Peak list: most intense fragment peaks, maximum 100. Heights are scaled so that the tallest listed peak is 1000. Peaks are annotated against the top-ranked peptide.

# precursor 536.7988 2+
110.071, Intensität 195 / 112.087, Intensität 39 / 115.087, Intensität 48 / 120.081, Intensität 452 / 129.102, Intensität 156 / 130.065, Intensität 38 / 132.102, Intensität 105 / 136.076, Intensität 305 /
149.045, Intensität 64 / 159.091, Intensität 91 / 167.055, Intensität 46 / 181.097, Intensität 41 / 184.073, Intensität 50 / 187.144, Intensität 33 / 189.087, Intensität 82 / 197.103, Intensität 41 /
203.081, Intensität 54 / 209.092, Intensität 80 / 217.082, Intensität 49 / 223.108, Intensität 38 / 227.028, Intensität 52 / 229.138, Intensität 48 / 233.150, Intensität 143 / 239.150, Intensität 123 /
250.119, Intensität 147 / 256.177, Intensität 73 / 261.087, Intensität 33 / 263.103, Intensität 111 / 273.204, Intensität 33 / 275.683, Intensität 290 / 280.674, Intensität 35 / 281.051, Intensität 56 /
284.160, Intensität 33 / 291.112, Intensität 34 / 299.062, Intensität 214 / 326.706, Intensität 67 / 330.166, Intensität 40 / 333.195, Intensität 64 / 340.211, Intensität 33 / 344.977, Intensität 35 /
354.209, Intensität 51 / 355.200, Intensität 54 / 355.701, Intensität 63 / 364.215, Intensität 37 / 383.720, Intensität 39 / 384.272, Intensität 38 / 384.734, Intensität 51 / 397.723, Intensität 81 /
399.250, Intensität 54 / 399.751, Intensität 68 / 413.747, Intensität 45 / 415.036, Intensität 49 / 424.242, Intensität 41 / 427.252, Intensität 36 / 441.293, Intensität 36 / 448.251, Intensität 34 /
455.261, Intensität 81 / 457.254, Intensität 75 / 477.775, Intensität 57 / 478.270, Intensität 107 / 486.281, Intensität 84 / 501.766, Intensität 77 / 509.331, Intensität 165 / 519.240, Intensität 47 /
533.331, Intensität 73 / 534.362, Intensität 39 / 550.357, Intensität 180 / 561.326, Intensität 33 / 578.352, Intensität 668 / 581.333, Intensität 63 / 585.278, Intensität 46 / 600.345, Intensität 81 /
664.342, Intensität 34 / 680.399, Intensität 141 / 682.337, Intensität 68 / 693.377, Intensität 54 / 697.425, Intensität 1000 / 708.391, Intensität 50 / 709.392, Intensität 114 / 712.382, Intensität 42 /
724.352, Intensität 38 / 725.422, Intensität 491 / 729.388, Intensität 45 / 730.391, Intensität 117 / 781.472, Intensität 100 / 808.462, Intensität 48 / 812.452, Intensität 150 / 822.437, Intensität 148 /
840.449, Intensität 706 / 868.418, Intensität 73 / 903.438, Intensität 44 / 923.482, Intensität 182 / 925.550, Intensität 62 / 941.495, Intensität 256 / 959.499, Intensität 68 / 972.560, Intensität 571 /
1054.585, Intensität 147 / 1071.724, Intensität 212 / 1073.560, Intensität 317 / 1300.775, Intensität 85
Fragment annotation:
ion	m/z
y1	132.102
y2	233.150
b2	256.177
b3	384.272
b4	441.293
b5	578.352
b6	725.422
b7	840.449
b8	941.495
y3-H2O	330.166
b2-NH3	239.150
b5-NH3	561.326
b5-H2O^2+	280.674
b6-NH3	708.391
b6-H2O^2+	354.209
b7-H2O	822.437
b8-H2O	923.482
a5	550.357
a6	697.425
a7	812.452
immonium H	110.071
immonium R-NH3	112.087
immonium F	120.081
Putative peptide: VRKGHFDTL (99%)
Molecular formula: C48H77N15O13; Monoisotopic mass: 1071.5825 Da; Precursor mass error: +0.5 ppm; Intensity explained: 44%; From protein: Protein S100-A12 (S100A12, P80511); Location: 20-28; Taxon: Homo sapiens

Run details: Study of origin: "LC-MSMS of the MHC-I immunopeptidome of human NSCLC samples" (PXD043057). The sample is from Homo sapiens. Experimental condition: material: lung tumor tissue; clinical group: non-small cell lung carcinoma; extract: MHC class I immunoprecipitation (W6/32), eluted peptides. The peptides were analyzed without enzymatic digestion. Data acquired on orbitrap.